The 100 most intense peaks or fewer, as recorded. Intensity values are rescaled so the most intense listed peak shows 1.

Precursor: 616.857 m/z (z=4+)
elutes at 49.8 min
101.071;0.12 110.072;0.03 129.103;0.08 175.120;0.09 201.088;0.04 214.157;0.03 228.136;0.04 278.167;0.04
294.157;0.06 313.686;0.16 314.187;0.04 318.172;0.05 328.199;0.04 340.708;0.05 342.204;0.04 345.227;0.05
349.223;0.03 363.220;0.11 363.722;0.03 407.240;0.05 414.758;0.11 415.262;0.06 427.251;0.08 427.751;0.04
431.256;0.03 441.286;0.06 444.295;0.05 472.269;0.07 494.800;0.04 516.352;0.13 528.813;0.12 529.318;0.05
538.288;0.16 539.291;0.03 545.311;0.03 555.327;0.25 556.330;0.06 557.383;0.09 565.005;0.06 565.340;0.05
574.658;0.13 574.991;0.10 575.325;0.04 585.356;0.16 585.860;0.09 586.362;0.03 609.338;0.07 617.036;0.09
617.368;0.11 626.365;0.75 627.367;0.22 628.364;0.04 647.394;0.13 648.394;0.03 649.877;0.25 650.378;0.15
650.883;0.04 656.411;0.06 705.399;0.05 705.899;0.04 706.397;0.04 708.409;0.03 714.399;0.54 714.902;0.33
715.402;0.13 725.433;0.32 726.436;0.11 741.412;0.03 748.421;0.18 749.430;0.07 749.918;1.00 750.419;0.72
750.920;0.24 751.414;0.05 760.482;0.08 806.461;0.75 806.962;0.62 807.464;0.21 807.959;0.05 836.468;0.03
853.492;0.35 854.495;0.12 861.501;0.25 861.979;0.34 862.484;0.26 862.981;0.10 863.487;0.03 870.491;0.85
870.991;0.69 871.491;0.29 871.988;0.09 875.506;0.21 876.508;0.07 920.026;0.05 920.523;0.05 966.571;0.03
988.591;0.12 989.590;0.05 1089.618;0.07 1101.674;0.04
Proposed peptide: KGAALNAVQIAEELIDRDLVAVR [firm]
Mods: none
Elemental formula: C107H186N32O34
Matched intensity: 81%
Measured neutral mass: 2463.399 Da
Explained peaks: y13++ = 749.92, y15++ = 870.49, y14++ = 806.46, b7 = 626.37, y13++ 13C = 750.42, y15++ 13C = 870.99, y14++ 13C = 806.96, y12++ = 714.40, b9 = 853.49, y15-NH3++ = 861.98, y12++ 13C = 714.90, b8 = 725.43, y15++ 13C2 = 871.49, y15-NH3++ 13C = 862.48, b6 = 555.33, y11++ = 649.88, y13++ 13C2 = 750.92, b7 13C = 627.37, y14++ 13C2 = 807.46, y10++ = 585.36, b7++ = 313.69, y11++ 13C = 650.38, y12++ 13C2 = 715.40, b9 13C = 854.50, Q immonium = 101.07, y9++ = 528.81, y7++ = 414.76, b8 13C = 726.44, b8++ = 363.22, y15-NH3++ 13C2 = 862.98, y10++ 13C = 585.86, y1 = 175.12, y5 = 557.38, y15++ 13C3 = 871.99, b9++ = 427.25, b7-NH3 = 609.34, y8++ = 472.27, b5 = 441.29, b6 13C = 556.33, y7++ 13C = 415.26, y12-H2O++ = 705.40, y16++ = 920.03, y9++ 13C = 529.32, y3 = 345.23, y4 = 444.30, y16++ 13C = 920.52, y14++ 13C3 = 807.96, b4 = 328.20, b7++ 13C = 314.19, b6++ = 278.17, y11++ 13C2 = 650.88, y12-H2O++ 13C = 705.90, internal-LID = 342.20, internal-AE = 201.09, b9++ 13C = 427.75, internal-LN = 228.14, y12-H2O++ 13C2 = 706.40, y15-NH3++ 13C3 = 863.49, b10 = 966.57, y10++ 13C2 = 586.36, b9-NH3 = 836.47, b8-NH3 = 708.41, b8++ 13C = 363.72
Probable second peptide in the scan: GVHIMPILLDLMGLAKK [z=3] - b3 = 294.16, b4 = 407.24, y5 = 516.35, y6 = 647.39, b7 = 748.42, y7 = 760.48, b8 = 861.50, y8 = 875.51, y9 = 988.59, b10 = 1089.62, y10 = 1101.67

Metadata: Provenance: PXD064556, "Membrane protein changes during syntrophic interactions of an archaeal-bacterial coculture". Species in the dataset: Nitratidesulfovibrio vulgaris str. Hildenborough and Methanococcus maripaludis S2. Conditions of this sample: material: whole cells; medium: CCMA medium, anaerobic, 37 °C; time: stationary phase. Protease: trypsin. Data were collected with HCD fragmentation on Orbitrap Exploris 480.